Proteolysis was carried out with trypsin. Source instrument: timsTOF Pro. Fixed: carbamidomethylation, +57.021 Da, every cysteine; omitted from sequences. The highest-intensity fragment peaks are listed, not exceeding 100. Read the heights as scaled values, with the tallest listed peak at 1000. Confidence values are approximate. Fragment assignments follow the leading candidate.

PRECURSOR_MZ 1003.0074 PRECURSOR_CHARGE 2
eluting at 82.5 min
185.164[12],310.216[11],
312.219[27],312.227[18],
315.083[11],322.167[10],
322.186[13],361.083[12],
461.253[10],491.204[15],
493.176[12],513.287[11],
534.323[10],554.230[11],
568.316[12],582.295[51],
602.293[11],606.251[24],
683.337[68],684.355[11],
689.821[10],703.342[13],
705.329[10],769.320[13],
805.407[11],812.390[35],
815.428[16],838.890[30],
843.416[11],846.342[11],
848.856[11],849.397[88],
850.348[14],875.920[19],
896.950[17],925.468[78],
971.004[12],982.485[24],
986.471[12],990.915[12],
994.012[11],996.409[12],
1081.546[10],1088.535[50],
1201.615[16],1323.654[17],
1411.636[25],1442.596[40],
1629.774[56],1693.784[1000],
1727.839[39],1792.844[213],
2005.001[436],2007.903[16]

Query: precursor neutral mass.
(m/z − 1.00728) × 2 = 2004.000 Da.

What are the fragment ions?
322.19 y2 +FR
582.30 y4 +PY
683.34 y5 +T
812.39 y6 +E
925.47 y7 +L
1088.54 y8 +Y
1201.62 y9 +L
1693.78 y13
1792.84 y14 +V
312.23 b3 +VIV
703.34 b6 +PM[Oxidation]M[Oxidation]
838.89 y13-NH3^2
185.16 a2
971.00 parent-CH4SO^2
994.01 parent-H2O^2
2005.00 parent
493.18 internal-PM[Oxidation]M[Oxidation]T
769.32 internal-PM[Oxidation]M[Oxidation]TLY

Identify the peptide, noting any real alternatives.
{"VIVPM[Oxidation]M[Oxidation]TLYLETPYFR": "99%"}

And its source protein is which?
Serpin A3-7 (SERPINA3-7, A2I7N3), residues 236 to 251 (other genes whose proteins hold it: 2).

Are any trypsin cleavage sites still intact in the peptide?
No site was missed.

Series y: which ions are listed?
y2, y4, y5, y6, y7, y8, y9, y13 and y14.